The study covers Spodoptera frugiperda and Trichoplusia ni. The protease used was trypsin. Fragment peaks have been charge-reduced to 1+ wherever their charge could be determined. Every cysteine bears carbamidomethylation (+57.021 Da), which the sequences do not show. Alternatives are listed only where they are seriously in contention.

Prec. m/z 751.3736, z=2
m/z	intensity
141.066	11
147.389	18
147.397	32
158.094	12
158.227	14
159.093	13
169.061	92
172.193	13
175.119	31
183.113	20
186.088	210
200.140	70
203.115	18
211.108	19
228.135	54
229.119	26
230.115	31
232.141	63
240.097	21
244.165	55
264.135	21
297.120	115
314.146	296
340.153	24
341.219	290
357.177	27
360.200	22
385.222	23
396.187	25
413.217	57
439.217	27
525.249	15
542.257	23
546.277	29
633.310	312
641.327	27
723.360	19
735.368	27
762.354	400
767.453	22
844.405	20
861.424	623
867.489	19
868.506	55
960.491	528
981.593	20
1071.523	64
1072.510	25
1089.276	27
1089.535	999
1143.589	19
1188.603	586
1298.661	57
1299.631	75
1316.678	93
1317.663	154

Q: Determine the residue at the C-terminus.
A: R, arginine.

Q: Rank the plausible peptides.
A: GQQVEVVESWQGR, probability 99%

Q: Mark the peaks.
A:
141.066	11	?
147.389	18	?
147.397	32	?
158.094	12	a2
158.227	14	?
159.093	13	immonium W
169.061	92	b2-NH3
172.193	13	?
175.119	31	y1
183.113	20	?
186.088	210	b2
200.140	70	internal QV-CO
203.115	18	?
211.108	19	internal VE-H2O
228.135	54	internal QV
229.119	26	internal VE
230.115	31	?
232.141	63	y2
240.097	21	?
244.165	55	?
264.135	21	?
297.120	115	b3-NH3
314.146	296	b3
340.153	24	?
341.219	290	?
357.177	27	internal QVE
360.200	22	y3
385.222	23	a4
396.187	25	b4-NH3
413.217	57	b4
439.217	27	?
525.249	15	?
542.257	23	b5
546.277	29	y4
633.310	312	y5
641.327	27	b6
723.360	19	?
735.368	27	?
762.354	400	y6
767.453	22	?
844.405	20	?
861.424	623	y7
867.489	19	?
868.506	55	?
960.491	528	y8
981.593	20	?
1071.523	64	y9-H2O
1072.510	25	y9-NH3
1089.276	27	?
1089.535	999	y9
1143.589	19	?
1188.603	586	y10
1298.661	57	y11-H2O
1299.631	75	y11-NH3
1316.678	93	?
1317.663	154	?

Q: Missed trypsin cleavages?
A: None present.